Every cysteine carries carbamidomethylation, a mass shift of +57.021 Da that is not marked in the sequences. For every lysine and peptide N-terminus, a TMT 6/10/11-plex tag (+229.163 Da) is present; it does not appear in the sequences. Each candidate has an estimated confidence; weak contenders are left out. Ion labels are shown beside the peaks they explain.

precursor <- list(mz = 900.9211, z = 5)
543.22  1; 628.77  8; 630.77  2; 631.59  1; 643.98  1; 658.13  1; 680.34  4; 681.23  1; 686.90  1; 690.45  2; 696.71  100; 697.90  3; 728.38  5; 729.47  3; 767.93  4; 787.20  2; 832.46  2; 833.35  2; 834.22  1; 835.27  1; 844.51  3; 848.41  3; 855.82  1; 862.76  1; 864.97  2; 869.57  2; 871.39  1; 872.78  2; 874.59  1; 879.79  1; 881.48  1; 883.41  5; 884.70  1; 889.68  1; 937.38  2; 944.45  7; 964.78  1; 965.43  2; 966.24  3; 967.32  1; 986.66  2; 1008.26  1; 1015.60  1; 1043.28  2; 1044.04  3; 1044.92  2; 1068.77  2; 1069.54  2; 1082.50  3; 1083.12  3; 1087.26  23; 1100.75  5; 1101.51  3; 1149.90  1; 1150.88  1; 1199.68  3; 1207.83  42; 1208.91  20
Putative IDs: not identified

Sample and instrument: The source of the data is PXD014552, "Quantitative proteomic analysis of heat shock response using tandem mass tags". The sample material stems from Saccharomyces cerevisiae. Sample conditions: run type: fraction series; method: TMT 2-plex, multinotch SPS-MS3, Orbitrap Fusion; fraction: super-fraction 1. Expect fragment mass errors of up to 0.5 m/z.